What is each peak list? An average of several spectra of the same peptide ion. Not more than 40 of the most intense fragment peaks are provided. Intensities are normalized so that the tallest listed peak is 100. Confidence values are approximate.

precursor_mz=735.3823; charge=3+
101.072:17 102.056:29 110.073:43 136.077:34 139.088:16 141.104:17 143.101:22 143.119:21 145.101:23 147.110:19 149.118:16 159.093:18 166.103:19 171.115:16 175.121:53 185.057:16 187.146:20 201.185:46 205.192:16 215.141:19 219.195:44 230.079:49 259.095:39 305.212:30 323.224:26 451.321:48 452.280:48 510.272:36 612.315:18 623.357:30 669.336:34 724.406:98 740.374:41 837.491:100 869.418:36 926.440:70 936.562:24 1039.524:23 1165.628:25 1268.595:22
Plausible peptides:
1) (itraq8)-FC(cam)GAEGLNN(deam)VITLSTFR (70%)
2) (itraq8)-FC(cam)GAEGLN(deam)NVITLSTFR (30%)
The peaks do not settle the modification site.
Protein match: Thiol peroxidase (tpx, P0A862); Protein positions: 94-110
Fragment matches (best match):
mz,ion
102.06,imm. E
143.12,internal-GL-CO
171.12,internal-GL
175.12,y1
187.15,internal-IT-CO
215.14,internal-IT
230.08,internal-NN(deam)
305.21,tag ion
452.28,b1
510.27,y4
612.32,b2
623.36,y5
669.34,b3
724.41,y6
740.37,b4
837.49,y7
869.42,b5
926.44,b6
936.56,y8
1039.52,b7
1165.63,y10
1268.60,b9

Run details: This sample is of Escherichia coli origin. The data were collected using HCD fragmentation.